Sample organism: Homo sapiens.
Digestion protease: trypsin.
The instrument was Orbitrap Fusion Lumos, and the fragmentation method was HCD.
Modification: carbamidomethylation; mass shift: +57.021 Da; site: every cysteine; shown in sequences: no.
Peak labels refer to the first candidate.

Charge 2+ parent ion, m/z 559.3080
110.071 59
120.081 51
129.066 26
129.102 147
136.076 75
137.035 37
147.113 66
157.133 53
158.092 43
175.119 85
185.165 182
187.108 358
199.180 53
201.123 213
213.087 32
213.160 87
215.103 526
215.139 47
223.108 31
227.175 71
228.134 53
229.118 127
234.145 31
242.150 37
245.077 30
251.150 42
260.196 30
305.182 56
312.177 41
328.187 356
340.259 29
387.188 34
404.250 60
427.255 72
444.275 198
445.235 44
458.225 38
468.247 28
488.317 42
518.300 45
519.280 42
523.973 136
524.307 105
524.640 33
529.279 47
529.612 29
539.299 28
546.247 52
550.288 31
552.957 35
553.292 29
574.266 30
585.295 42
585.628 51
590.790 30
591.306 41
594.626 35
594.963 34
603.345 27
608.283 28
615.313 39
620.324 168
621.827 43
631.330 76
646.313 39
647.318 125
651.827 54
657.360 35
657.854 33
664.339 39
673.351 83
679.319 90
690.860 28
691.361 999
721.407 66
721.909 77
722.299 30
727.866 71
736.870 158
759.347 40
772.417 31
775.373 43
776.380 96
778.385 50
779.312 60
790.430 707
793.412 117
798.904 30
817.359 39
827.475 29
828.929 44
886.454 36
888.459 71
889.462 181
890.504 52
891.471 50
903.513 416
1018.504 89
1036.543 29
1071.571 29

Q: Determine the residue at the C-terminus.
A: Lysine, symbol K.

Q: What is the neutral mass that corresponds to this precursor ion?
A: 1116.601 Da, where the mass equals 2 times (m/z − 1.00728).

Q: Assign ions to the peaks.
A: y1 147.113; y2 234.145; y3 305.182; y4 404.250; y5 519.280; y6 620.324; y7 691.361; y8 790.430; y9 903.513; b2 215.103; b3 328.187; b4 427.255; y1-H2O 129.102; y7-H2O 673.351; y8-H2O 772.417; a2 187.108; internal-VL-CO 185.165; internal-VL 213.160; internal-VATD 387.188

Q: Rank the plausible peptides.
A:
#1 DVLVATDVASK (prob. 0.99)